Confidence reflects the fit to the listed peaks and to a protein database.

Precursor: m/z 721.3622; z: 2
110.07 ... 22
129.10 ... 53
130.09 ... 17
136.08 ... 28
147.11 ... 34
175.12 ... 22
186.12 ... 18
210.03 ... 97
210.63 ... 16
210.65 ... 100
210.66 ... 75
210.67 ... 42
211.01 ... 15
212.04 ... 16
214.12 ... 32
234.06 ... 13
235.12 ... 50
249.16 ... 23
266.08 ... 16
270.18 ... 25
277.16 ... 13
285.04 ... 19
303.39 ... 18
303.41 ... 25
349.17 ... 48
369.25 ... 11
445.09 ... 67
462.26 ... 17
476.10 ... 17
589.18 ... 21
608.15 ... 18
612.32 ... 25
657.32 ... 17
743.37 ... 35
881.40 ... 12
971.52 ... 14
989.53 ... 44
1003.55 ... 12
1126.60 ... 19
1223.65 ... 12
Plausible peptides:
1. MSPHTQAQVISDK (confident, 99%)
Mods: none
Chemical formula: C60H100N18O21S
Bond coverage: 7 of 12
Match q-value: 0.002
Source protein: Glycine cleavage system P protein (Gldc, Q9VH09)
Residues: 923-935
Species: Drosophila melanogaster
Order not fixed by the main ion series: M1-S2, T5-Q8, S11-D12
Fragment ions: 129.10 = y1-H2O+, 349.17 = y3+, 989.53 = y9+, 147.11 = y1+, 612.32 = y11++, 110.07 = imm H, 1126.60 = y10+, 130.09 = y1-NH3+, 462.26 = y4+, 971.52 = y9-H2O+, 881.40 = b8+, 1223.65 = y11+

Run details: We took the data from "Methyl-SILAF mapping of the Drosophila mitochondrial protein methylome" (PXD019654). The sample is from Drosophila melanogaster. enzyme=trypsin. Acquired with HCD fragmentation.